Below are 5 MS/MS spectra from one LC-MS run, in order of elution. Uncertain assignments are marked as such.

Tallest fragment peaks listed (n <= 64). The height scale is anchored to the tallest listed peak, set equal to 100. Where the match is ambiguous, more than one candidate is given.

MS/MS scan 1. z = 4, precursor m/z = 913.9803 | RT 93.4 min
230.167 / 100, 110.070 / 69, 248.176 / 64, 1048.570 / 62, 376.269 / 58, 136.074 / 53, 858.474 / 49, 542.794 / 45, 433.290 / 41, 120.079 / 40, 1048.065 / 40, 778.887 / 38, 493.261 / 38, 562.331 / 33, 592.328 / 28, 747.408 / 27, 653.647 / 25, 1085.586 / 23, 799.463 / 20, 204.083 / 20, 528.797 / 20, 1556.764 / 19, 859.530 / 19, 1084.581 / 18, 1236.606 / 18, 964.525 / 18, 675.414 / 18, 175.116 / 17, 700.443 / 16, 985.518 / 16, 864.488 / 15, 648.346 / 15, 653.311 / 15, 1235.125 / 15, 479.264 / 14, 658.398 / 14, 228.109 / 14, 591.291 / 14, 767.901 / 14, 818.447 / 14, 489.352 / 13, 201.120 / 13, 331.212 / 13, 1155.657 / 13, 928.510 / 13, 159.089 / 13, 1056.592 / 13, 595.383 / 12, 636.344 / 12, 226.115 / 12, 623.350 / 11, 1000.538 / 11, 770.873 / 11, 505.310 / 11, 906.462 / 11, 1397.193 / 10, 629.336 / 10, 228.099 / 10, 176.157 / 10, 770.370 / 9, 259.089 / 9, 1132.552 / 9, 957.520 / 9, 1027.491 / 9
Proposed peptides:
#1 (+229.16)-VRSSYYVVSGNDPAAEEPSRAVLDALLEGK(+229.16) picked at isotope +2 - 90%
Modifications: a TMT 6/10/11-plex tag on the N-terminus and a TMT 6/10/11-plex tag on K30; Chemical formula: C155[13C]8H262N40[15N]2O52; Monoisotopic mass: 3649.9357 Da; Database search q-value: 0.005; Organism: Mus musculus; Neutral mass: 3651.892 Da (M+2 peak)
Fragment assignments:
230.167 / 100 intact tag, 110.070 / 69 ?, 248.176 / 64 ?, 1048.570 / 62 y18(2+) iso1, 376.269 / 58 y1, 136.074 / 53 immonium Y, 858.474 / 49 ?, 542.794 / 45 b7(2+), 433.290 / 41 y2, 120.079 / 40 ?, 1048.065 / 40 y18(2+), 778.887 / 38 b12(2+), 493.261 / 38 b6(2+), 562.331 / 33 y3, 592.328 / 28 b8(2+), 747.408 / 27 ?, 653.647 / 25 ?, 1085.586 / 23 b7 iso1, 799.463 / 20 y13(2+), 204.083 / 20 ?, 528.797 / 20 ?, 1556.764 / 19 b12, 859.530 / 19 y6, 1084.581 / 18 b7, 1236.606 / 18 ?, 964.525 / 18 ?, 675.414 / 18 y4, 175.116 / 17 ?, 700.443 / 16 ?, 985.518 / 16 b6, 864.488 / 15 ?, 648.346 / 15 ?, 653.311 / 15 ?, 1235.125 / 15 ?, 479.264 / 14 y7-NH3(2+), 658.398 / 14 ?, 228.109 / 14 ?, 591.291 / 14 ?, 767.901 / 14 ?, 818.447 / 14 ?, 489.352 / 13 ?, 201.120 / 13 ?, 331.212 / 13 ?, 1155.657 / 13 ?, 928.510 / 13 y15(2+), 159.089 / 13 ?, 1056.592 / 13 a7, 595.383 / 12 ?, 636.344 / 12 ?, 226.115 / 12 ?, 623.350 / 11 ?, 1000.538 / 11 ?, 770.873 / 11 b12-NH3(2+) iso1, 505.310 / 11 ?, 906.462 / 11 ?, 1397.193 / 10 ?, 629.336 / 10 ?, 228.099 / 10 ?, 176.157 / 10 ?, 770.370 / 9 b12-NH3(2+), 259.089 / 9 ?, 1132.552 / 9 ?, 957.520 / 9 a6, 1027.491 / 9 b17(2+)

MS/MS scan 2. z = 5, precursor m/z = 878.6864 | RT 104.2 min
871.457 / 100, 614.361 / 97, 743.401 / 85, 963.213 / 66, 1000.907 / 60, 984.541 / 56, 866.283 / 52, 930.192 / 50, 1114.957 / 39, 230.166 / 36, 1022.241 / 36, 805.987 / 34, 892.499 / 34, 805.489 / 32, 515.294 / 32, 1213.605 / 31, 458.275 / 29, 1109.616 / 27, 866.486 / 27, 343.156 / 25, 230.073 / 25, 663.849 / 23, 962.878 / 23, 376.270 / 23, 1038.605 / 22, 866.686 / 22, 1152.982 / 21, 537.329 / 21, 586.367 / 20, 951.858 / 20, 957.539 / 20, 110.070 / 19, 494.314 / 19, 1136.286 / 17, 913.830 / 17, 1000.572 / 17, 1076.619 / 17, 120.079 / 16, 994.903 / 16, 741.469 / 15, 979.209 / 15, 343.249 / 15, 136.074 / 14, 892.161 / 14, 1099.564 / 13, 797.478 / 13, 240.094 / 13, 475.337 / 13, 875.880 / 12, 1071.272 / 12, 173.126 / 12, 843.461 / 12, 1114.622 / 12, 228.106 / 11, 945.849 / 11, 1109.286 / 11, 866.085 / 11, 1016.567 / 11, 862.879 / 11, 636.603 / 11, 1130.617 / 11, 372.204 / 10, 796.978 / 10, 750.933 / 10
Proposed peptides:
#1 (+229.16)-IDGVEQLN(+0.98)NILVIGM(+15.99)TNRPDLIDEALLRPGRLEVK(+229.16) - 35%
Neutral mass: 4388.396 Da
Fragment assignments:
871.457 / 100 b6, 614.361 / 97 b4, 743.401 / 85 b5, 963.213 / 66 ?, 1000.907 / 60 ?, 984.541 / 56 b7, 866.283 / 52 ?, 930.192 / 50 ?, 1114.957 / 39 ?, 230.166 / 36 intact tag, 1022.241 / 36 ?, 805.987 / 34 y12(2+) iso1, 892.499 / 34 ?, 805.489 / 32 y12(2+), 515.294 / 32 b3, 1213.605 / 31 b9, 458.275 / 29 b2, 1109.616 / 27 ?, 866.486 / 27 ?, 343.156 / 25 LN(+0.98)N internal, 230.073 / 25 ?, 663.849 / 23 ?, 962.878 / 23 ?, 376.270 / 23 y1, 1038.605 / 22 ?, 866.686 / 22 ?, 1152.982 / 21 ?, 537.329 / 21 y12(3+), 586.367 / 20 y3-H2O, 951.858 / 20 ?, 957.539 / 20 ?, 110.070 / 19 ?, 494.314 / 19 y11(3+), 1136.286 / 17 ?, 913.830 / 17 ?, 1000.572 / 17 ?, 1076.619 / 17 ?, 120.079 / 16 ?, 994.903 / 16 ?, 741.469 / 15 ?, 979.209 / 15 ?, 343.249 / 15 b1, 136.074 / 14 ?, 892.161 / 14 ?, 1099.564 / 13 b8, 797.478 / 13 y12-NH3(2+) iso1, 240.094 / 13 ?, 475.337 / 13 y2, 875.880 / 12 ?, 1071.272 / 12 ?, 173.126 / 12 ?, 843.461 / 12 a6, 1114.622 / 12 ?, 228.106 / 11 ?, 945.849 / 11 ?, 1109.286 / 11 ?, 866.085 / 11 ?, 1016.567 / 11 ?, 862.879 / 11 ?, 636.603 / 11 ?, 1130.617 / 11 ?, 372.204 / 10 ?, 796.978 / 10 y12-NH3(2+), 750.933 / 10 ?

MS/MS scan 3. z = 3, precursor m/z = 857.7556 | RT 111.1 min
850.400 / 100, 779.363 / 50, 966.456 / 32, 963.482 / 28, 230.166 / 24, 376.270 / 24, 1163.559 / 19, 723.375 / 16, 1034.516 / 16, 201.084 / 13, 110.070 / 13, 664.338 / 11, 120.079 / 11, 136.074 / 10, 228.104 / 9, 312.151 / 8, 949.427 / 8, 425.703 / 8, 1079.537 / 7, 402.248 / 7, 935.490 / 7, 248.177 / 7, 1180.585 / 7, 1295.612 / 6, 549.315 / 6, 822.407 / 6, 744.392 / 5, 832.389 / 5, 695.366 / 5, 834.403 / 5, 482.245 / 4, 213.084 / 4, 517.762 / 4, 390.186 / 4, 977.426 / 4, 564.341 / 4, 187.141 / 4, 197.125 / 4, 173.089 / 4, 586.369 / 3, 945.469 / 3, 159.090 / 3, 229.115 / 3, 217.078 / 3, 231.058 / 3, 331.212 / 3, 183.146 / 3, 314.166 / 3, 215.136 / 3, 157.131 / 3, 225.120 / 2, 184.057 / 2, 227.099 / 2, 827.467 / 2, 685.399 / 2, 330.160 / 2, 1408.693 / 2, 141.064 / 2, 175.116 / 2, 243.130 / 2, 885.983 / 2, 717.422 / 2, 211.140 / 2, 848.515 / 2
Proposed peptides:
#1 (+229.16)-TAFDDAIAELDTLNEDS(-18.01)YK(+229.16) - 55%
#2 (+229.16)-TAFDDAIAELDTLNED(-18.01)SYK(+229.16) - 35%
Too few site-determining ions to place the modification firmly.
Organism: Mus musculus; Neutral mass: 2570.245 Da
Fragment assignments, taking the likeliest candidate:
850.400 / 100 b6, 779.363 / 50 b5, 966.456 / 32 y6, 963.482 / 28 b7, 230.166 / 24 intact tag, 376.270 / 24 y1, 1163.559 / 19 b9, 723.375 / 16 y4, 1034.516 / 16 b8, 201.084 / 13 AE internal, 110.070 / 13 ?, 664.338 / 11 b4, 120.079 / 11 immonium F, 136.074 / 10 immonium Y, 228.104 / 9 ?, 312.151 / 8 LDT-H2O internal, 949.427 / 8 y6-NH3, 425.703 / 8 ?, 1079.537 / 7 y7, 402.248 / 7 b2, 935.490 / 7 a7, 248.177 / 7 ?, 1180.585 / 7 y8, 1295.612 / 6 y9, 549.315 / 6 b3, 822.407 / 6 a6, 744.392 / 5 ?, 832.389 / 5 b6-H2O, 695.366 / 5 ?, 834.403 / 5 y5-H2O, 482.245 / 4 ?, 213.084 / 4 ?, 517.762 / 4 ?, 390.186 / 4 ?, 977.426 / 4 ?, 564.341 / 4 ?, 187.141 / 4 TL-CO internal, 197.125 / 4 TL-H2O internal, 173.089 / 4 AE-CO internal, 586.369 / 3 ?, 945.469 / 3 b7-H2O, 159.090 / 3 ?, 229.115 / 3 LD internal, 217.078 / 3 DT internal, 231.058 / 3 DD internal, 331.212 / 3 b1, 183.146 / 3 ?, 314.166 / 3 IAE internal, 215.136 / 3 TL internal, 157.131 / 3 ?, 225.120 / 2 EL-H2O internal, 184.057 / 2 ?, 227.099 / 2 ?, 827.467 / 2 ?, 685.399 / 2 ?, 330.160 / 2 LDT internal, 1408.693 / 2 y10, 141.064 / 2 ?, 175.116 / 2 ?, 243.130 / 2 EL internal, 885.983 / 2 ?, 717.422 / 2 ?, 211.140 / 2 ?, 848.515 / 2 ?

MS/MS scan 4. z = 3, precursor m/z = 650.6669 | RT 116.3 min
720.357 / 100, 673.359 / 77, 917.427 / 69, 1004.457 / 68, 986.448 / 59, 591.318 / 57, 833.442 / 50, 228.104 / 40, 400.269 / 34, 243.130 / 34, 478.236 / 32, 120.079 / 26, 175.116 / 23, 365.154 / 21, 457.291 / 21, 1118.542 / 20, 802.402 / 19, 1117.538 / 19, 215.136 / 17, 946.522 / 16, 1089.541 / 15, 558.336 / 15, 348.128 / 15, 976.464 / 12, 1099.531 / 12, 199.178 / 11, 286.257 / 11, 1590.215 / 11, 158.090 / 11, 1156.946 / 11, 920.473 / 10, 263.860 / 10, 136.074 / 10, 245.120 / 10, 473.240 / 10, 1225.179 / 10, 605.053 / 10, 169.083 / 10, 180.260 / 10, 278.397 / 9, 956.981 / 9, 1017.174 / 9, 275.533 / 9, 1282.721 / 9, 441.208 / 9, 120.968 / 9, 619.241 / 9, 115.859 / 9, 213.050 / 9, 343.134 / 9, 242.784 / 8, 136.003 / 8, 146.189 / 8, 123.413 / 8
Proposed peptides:
#1 (+229.16)-GLGTDEDSLIEIICSR - 99%
Modifications: a TMT 6/10/11-plex tag on the N-terminus; Chemical formula: C79[13C]4H141N20[15N]O30S; Monoisotopic mass: 1948.9978 Da; Mass error: -9.7 ppm; Organism: Mus musculus; Neutral mass: 1948.979 Da
Fragment assignments:
720.357 / 100 y6, 673.359 / 77 b5, 917.427 / 69 b7, 1004.457 / 68 b8, 986.448 / 59 b8-H2O, 591.318 / 57 y5, 833.442 / 50 y7, 228.104 / 40 ?, 400.269 / 34 b2, 243.130 / 34 IE internal, 478.236 / 32 y4, 120.079 / 26 ?, 175.116 / 23 y1, 365.154 / 21 y3, 457.291 / 21 b3, 1118.542 / 20 b9 iso1, 802.402 / 19 b6, 1117.538 / 19 b9, 215.136 / 17 IE-CO internal, 946.522 / 16 y8, 1089.541 / 15 a9, 558.336 / 15 b4, 348.128 / 15 y3-NH3, 976.464 / 12 a8, 1099.531 / 12 b9-H2O, 199.178 / 11 ?, 286.257 / 11 ?, 1590.215 / 11 ?, 158.090 / 11 y1-NH3, 1156.946 / 11 ?, 920.473 / 10 ?, 263.860 / 10 ?, 136.074 / 10 ?, 245.120 / 10 y2-NH3, 473.240 / 10 ?, 1225.179 / 10 ?, 605.053 / 10 ?, 169.083 / 10 ?, 180.260 / 10 ?, 278.397 / 9 ?, 956.981 / 9 ?, 1017.174 / 9 ?, 275.533 / 9 ?, 1282.721 / 9 ?, 441.208 / 9 ?, 120.968 / 9 ?, 619.241 / 9 ?, 115.859 / 9 ?, 213.050 / 9 ?, 343.134 / 9 ?, 242.784 / 8 ?, 136.003 / 8 ?, 146.189 / 8 ?, 123.413 / 8 ?

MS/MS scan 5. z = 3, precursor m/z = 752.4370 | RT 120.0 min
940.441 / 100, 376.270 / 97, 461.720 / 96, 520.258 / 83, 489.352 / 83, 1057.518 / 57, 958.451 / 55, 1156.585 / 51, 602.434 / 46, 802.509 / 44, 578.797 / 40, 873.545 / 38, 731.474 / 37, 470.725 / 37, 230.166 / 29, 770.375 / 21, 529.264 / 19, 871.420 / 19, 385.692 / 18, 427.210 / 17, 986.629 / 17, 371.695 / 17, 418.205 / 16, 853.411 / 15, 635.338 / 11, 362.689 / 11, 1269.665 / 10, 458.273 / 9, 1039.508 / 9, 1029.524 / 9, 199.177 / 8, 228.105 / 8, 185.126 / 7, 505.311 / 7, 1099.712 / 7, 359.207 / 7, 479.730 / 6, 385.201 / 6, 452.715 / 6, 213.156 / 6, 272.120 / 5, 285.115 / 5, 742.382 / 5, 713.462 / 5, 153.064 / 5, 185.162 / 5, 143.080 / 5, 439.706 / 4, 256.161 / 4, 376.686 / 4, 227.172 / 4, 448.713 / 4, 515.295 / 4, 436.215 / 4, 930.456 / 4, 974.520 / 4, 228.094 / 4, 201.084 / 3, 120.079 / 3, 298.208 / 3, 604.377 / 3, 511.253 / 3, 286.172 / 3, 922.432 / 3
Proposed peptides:
#1 (+229.16)-EVGDGT(-18.01)TSVVIIAAELLK(+229.16) - 55%
#2 (+229.16)-EVGD(-18.01)GTTSVVIIAAELLK(+229.16) - 30%
Too few site-determining ions to place the modification firmly.
Organism: Mus musculus; Neutral mass: 2254.289 Da
Fragment assignments, taking the likeliest candidate:
940.441 / 100 b8-H2O, 376.270 / 97 y1, 461.720 / 96 ?, 520.258 / 83 ?, 489.352 / 83 y2, 1057.518 / 57 b9, 958.451 / 55 b8, 1156.585 / 51 b10, 602.434 / 46 y3, 802.509 / 44 y5, 578.797 / 40 ?, 873.545 / 38 y6, 731.474 / 37 y4, 470.725 / 37 ?, 230.166 / 29 intact tag, 770.375 / 21 b6, 529.264 / 19 ?, 871.420 / 19 b7, 385.692 / 18 ?, 427.210 / 17 ?, 986.629 / 17 y7, 371.695 / 17 ?, 418.205 / 16 ?, 853.411 / 15 b7-H2O, 635.338 / 11 ?, 362.689 / 11 ?, 1269.665 / 10 b11, 458.273 / 9 b2, 1039.508 / 9 b9-H2O, 1029.524 / 9 a9, 199.177 / 8 II-CO internal, 228.105 / 8 ?, 185.126 / 7 IA internal, 505.311 / 7 ?, 1099.712 / 7 y8, 359.207 / 7 b1, 479.730 / 6 ?, 385.201 / 6 IAAE internal, 452.715 / 6 ?, 213.156 / 6 VI internal, 272.120 / 5 VGD internal, 285.115 / 5 ?, 742.382 / 5 a6, 713.462 / 5 y4-H2O, 153.064 / 5 ?, 185.162 / 5 VI-CO internal, 143.080 / 5 AA internal, 439.706 / 4 ?, 256.161 / 4 IAA internal, 376.686 / 4 ?, 227.172 / 4 II internal, 448.713 / 4 ?, 515.295 / 4 b3, 436.215 / 4 ?, 930.456 / 4 a8, 974.520 / 4 ?, 228.094 / 4 ?, 201.084 / 3 AE internal, 120.079 / 3 ?, 298.208 / 3 IIA internal, 604.377 / 3 ?, 511.253 / 3 ?, 286.172 / 3 SVV internal, 922.432 / 3 ?

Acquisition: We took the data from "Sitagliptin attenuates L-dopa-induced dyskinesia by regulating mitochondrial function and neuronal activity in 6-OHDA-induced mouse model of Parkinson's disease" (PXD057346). Species sampled: Mus musculus. The sample: run type: fraction series; material: striatum; mixed conditions: vehicle + L-dopa and sitagliptin + L-dopa; fraction: fraction 07. Protease for the digest: trypsin. Fragment spectra were generated by HCD and measured on Orbitrap Exploris 240.